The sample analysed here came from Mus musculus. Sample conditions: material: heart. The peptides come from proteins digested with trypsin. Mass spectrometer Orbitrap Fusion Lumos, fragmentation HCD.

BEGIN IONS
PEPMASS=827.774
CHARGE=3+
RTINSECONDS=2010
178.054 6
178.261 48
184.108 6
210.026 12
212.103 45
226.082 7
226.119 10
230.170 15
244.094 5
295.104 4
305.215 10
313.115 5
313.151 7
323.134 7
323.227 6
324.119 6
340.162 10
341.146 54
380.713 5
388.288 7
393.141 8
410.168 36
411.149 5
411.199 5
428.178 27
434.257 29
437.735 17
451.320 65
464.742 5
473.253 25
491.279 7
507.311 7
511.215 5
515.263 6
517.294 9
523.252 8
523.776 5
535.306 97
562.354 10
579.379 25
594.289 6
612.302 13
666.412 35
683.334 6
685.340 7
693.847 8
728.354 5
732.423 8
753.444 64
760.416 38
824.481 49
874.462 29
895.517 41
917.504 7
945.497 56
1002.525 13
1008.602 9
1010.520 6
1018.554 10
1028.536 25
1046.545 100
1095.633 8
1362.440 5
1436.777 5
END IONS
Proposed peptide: [TMTpro]-ETPQNATPNESLAASSQK[TMTpro]
Confidence in the match: almost certain
Modified residues: a TMTpro tag on the N-terminus and a TMTpro tag on K18
Molecular formula: C92[13C]14H175N25[15N]4O38
Explained intensity: 76%
Backbone bonds with an ion: 14 of 17
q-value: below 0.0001
Organism: Mus musculus
Marked peaks: 451.32 y1 +K[TMTpro], 579.38 y2 +Q, 666.41 y3 +S, 753.44 y4 +S, 824.48 y5 +A, 895.52 y6 +A, 1008.60 y7 +L, 1095.63 y8 +S, 434.26 b1 +[TMTpro]-E, 535.31 b2 +T, 760.42 b4 +PQ, 874.46 b5 +N, 945.50 b6 +A, 1046.55 b7 +T, 562.35 y2-NH3, 517.29 b2-H2O, 1028.54 b7-H2O, 507.31 a2, 732.42 a4, 917.50 a6, 1018.55 a7, 184.11 int(PN-CO), 212.10 int(PN), 226.08 int(NE-H2O), 226.12 int(PQ), 244.09 int(NE), 313.15 int(TPN), 323.13 int(PNE-H2O), 340.16 int(PQN), 341.15 int(PNE), 411.20 int(PQNA), 428.18 int(PNES), 612.30 int(PNESLA), 305.22 intact tag